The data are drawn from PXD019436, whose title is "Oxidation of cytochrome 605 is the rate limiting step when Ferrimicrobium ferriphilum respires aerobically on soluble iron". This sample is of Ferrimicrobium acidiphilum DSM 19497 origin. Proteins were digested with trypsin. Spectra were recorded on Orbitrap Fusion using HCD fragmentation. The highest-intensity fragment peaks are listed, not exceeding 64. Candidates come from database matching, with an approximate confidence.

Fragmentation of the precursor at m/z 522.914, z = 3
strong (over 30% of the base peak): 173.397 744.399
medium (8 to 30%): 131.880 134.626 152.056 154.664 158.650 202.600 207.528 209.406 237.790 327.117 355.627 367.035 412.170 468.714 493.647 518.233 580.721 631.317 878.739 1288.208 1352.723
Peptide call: HC[Carbamidomethyl]M[Oxidation]AHGILLGNDGR
Estimated probability: 90%
Other possibilities: nothing close
Molecular formula: C63H103N23O20S2
Bond coverage: 5 of 13
From protein: Isoleucine--tRNA ligase (ileS, A0A0D8FWJ5)
Residues: 609-622
Order not shown by the fragments: H1-H5, G10-R14
Peak identities:
- b5(2+), 327.117
- b6(2+), 355.627
- b7(2+), 412.170
- b8(2+), 468.714
- y5, 518.233
- y6, 631.317
- y7, 744.399